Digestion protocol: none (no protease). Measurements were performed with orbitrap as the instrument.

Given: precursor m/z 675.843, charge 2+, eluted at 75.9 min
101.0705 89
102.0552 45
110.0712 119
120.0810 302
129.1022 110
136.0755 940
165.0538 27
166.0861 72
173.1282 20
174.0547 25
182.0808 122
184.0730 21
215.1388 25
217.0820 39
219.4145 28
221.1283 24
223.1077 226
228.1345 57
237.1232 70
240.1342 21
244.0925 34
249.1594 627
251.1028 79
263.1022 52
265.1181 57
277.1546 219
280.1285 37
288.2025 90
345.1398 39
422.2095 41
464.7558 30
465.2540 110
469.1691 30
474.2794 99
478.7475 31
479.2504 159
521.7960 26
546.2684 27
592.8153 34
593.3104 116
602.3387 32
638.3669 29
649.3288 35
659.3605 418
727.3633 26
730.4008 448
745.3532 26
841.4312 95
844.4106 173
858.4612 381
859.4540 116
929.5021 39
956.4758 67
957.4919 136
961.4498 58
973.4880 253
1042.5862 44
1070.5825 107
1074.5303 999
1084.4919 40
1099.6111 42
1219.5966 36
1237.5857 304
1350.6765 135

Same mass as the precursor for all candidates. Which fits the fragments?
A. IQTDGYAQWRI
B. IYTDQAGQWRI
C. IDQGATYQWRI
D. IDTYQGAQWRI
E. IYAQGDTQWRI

B (IYTDQAGQWRI). Matched b and y ions per candidate: 5 for A, 11 for B, 5 for C, 7 for D and 7 for E.

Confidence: 99%
Identified fragments: 101.07 (imm Q) | 136.08 (imm Y) | 217.08 (TD internal) | 237.12 (YT-CO internal) | 244.09 (DQ internal) | 249.16 (a2) | 265.12 (YT internal) | 277.15 (b2) | 288.20 (y2) | 345.14 (TDQ internal) | 474.28 (y3) | 602.34 (y4) | 659.36 (y5) | 730.40 (y6) | 841.43 (y7-NH3) | 858.46 (y7) | 956.48 (y8-NH3) | 973.49 (y8) | 1074.53 (y9) | 1219.60 (b10) | 1237.59 (y10) | 1350.68 (parent)